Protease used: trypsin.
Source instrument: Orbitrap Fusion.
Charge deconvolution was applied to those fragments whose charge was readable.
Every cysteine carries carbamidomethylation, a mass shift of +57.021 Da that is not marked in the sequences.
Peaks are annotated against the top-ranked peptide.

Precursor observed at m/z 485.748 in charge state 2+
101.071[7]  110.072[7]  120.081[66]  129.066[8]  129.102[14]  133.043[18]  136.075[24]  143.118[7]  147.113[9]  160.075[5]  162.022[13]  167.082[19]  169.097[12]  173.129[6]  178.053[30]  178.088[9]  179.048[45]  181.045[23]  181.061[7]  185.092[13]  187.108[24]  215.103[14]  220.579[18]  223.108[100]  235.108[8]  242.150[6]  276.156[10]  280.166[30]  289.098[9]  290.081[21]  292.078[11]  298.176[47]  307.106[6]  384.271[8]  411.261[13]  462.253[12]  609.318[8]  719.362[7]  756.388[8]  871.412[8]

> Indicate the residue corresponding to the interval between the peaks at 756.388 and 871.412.
The distance between the peaks is 115.024, which fits the residue mass of aspartate (D), 115.027.

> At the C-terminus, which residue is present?
That is lysine (K).

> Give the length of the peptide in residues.
A total of 8 residues.

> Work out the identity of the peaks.
| m/z | ion |
|---|---|
| 147.113 | y1 +K |
| 276.156 | y2 +E |
| 462.253 | y4 +SV |
| 609.318 | y5 +F |
| 756.388 | y6 +F |
| 871.412 | y7 +D |
| 215.103 | b2 +VD |
| 129.102 | y1-H2O |
| 187.108 | a2 |
| 120.081 | imm. F |

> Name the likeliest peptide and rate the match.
{"VDFFSVEK": "high"}

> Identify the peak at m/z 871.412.
You are looking at y7 at m/z 871.412, which corresponds to the last 7 residues (DFFSVEK), charge 1+.

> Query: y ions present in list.
y1, y2, y4, y5, y6 and y7.

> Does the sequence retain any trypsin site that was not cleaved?
No missed cleavages.

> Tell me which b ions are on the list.
b2.